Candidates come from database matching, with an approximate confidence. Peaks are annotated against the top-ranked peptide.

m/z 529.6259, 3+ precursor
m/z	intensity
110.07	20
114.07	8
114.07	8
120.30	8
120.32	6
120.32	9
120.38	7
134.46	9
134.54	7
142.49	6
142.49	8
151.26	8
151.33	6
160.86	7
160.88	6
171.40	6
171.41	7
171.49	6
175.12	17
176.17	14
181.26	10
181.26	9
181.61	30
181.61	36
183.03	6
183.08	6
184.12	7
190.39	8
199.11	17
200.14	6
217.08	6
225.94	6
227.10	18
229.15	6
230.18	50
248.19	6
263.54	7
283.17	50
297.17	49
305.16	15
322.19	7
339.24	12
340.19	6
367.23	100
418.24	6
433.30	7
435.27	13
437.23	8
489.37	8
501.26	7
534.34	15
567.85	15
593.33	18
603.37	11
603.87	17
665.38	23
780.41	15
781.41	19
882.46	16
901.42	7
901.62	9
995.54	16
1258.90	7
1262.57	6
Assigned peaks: 175.12 = y1; 322.19 = y2; 435.27 = y3; 534.34 = y4; 665.38 = y5; 780.41 = y6; 367.23 = b1; 184.12 = b1^2; 593.33 = b3; 297.17 = b3^2; 305.16 = y2-NH3; 418.24 = y3-NH3; 339.24 = a1; 340.19 = int PEL; 110.07 = Imm-H
Suggested sequence: [TMT6plex]-HPELTDMVIFR
Certainty: confident, 99%
Formula: C69[13C]4H116N17[15N]O19S | Monoisotopic mass: 1585.8489 Da | Mass error: +4.4 ppm | Backbone bonds with an ion: 8 of 10 | From protein: Isocitrate dehydrogenase [NADP] (icd, P08200) | Location: 143-153 | Species: Escherichia coli | Neutral mass: 1585.856 Da

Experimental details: Biological source: Escherichia coli. Conditions of this sample: strain: DH5-alpha; material: cell lysate digest; medium: LB broth. Peptides were produced with trypsin as the protease. Fragment spectra were generated by HCD and measured on Orbitrap Fusion.